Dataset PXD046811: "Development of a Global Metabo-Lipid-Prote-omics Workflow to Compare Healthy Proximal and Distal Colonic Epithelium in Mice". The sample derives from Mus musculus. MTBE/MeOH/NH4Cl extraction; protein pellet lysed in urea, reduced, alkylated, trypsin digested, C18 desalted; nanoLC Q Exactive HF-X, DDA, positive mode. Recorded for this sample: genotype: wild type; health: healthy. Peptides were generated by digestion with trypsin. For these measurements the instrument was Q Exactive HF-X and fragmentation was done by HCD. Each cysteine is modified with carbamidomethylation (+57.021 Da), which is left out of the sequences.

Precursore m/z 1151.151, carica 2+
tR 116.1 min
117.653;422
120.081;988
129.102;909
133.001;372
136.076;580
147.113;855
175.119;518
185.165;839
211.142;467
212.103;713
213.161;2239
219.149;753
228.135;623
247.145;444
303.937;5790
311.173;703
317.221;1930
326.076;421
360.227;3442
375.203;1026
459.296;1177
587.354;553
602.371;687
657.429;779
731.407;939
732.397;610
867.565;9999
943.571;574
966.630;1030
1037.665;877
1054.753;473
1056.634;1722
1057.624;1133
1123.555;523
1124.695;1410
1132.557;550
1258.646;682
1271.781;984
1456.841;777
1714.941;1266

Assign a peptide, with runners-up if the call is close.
{"VIFVQGGGSGQFSAVPLNLIGLK": "confident"}

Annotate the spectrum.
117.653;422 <n/a>
120.081;988 <imm. F>
129.102;909 <y1-H2O>
133.001;372 <n/a>
136.076;580 <n/a>
147.113;855 <y1>
175.119;518 <n/a>
185.165;839 <a2>
211.142;467 <internal PL>
212.103;713 <n/a>
213.161;2239 <b2>
219.149;753 <internal FV-CO>
228.135;623 <internal VQ>
247.145;444 <internal FV>
303.937;5790 <n/a>
311.173;703 <n/a>
317.221;1930 <y3>
326.076;421 <n/a>
360.227;3442 <b3>
375.203;1026 <internal FVQ>
459.296;1177 <b4>
587.354;553 <b5>
602.371;687 <n/a>
657.429;779 <y6>
731.407;939 <n/a>
732.397;610 <n/a>
867.565;9999 <y8>
943.571;574 <n/a>
966.630;1030 <y9>
1037.665;877 <y10>
1054.753;473 <n/a>
1056.634;1722 <n/a>
1057.624;1133 <n/a>
1123.555;523 <n/a>
1124.695;1410 <y11>
1132.557;550 <n/a>
1258.646;682 <n/a>
1271.781;984 <y12>
1456.841;777 <y14>
1714.941;1266 <y18>

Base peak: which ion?
m/z 867.565, ion y8, the last 8 residues (PLNLIGLK), charge 1+.

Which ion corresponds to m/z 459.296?
Assignment for m/z 459.296: b4, i.e. the first 4 residues (VIFV), charge 1+.